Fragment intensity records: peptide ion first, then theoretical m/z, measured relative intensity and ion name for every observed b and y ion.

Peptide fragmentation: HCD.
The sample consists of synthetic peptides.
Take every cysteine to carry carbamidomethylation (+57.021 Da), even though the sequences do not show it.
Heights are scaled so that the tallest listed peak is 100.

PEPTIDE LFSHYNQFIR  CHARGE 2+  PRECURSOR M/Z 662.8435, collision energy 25
175.119 -> 14 <y1>
261.160 -> 9 <b2>
288.203 -> 3 <y2>
348.192 -> 2 <b3>
435.271 -> 5 <y3>
485.251 -> 9 <b4>
489.251 -> 54 <y7++>
532.767 -> 100 <y8++>
563.330 -> 4 <y4>
606.301 -> 37 <y9++>
648.314 -> 9 <b5>
677.373 -> 24 <y5>
840.436 -> 42 <y6>
890.416 -> 4 <b7>
977.495 -> 15 <y7>
1037.484 -> 4 <b8>
1064.527 -> 32 <y8>
1150.568 -> 6 <b9>
1211.596 -> 2 <y9>

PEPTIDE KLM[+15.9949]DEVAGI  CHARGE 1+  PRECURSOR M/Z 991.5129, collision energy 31
242.186 -> 6 <b2>
389.222 -> 33 <b3>
504.249 -> 60 <b4>
633.291 -> 48 <b5>
732.360 -> 100 <b6>
803.397 -> 75 <b7>
860.418 -> 21 <b8>

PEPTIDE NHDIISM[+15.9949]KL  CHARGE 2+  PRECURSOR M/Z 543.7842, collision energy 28
132.102 -> 7 <y1>
252.109 -> 100 <b2>
260.197 -> 31 <y2>
367.136 -> 40 <b3>
407.232 -> 9 <y3>
478.237 -> 17 <b8++>
480.220 -> 57 <b4>
486.763 -> 53 <y8++>
494.264 -> 48 <y4>
593.304 -> 45 <b5>
607.348 -> 24 <y5>
680.336 -> 16 <b6>
720.432 -> 24 <y6>
827.372 -> 28 <b7>
835.459 -> 73 <y7>
955.467 -> 4 <b8>

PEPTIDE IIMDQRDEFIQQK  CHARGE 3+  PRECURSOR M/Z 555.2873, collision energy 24
147.113 -> 1 <y1>
227.175 -> 14 <b2>
275.171 -> 1 <y2>
403.230 -> 1 <y3>
596.309 -> 12 <y9++>
653.823 -> 10 <y10++>
663.382 -> 1 <y5>
719.343 -> 100 <y11++>
775.885 -> 20 <y12++>

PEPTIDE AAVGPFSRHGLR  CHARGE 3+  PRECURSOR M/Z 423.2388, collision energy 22
143.081 -> 13 <b2>
242.150 -> 4 <b3>
299.171 -> 2 <b4>
436.746 -> 1 <y7++>
485.272 -> 21 <y8++>
513.783 -> 92 <y9++>
563.317 -> 100 <y10++>
598.836 -> 14 <y11++>

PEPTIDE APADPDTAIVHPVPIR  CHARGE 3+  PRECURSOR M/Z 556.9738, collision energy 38
169.097 -> 81 <b2>
175.119 -> 79 <y1>
240.134 -> 22 <b3>
288.203 -> 6 <y2>
291.192 -> 5 <y5++>
355.161 -> 16 <b4>
359.722 -> 11 <y6++>
385.256 -> 21 <y3>
501.316 -> 14 <y9++>
544.772 -> 7 <b11++>
551.840 -> 9 <y10++>
581.377 -> 100 <y5>
657.880 -> 23 <y12++>
718.436 -> 48 <y6>
817.504 -> 26 <y7>
930.588 -> 14 <y8>
1001.625 -> 10 <y9>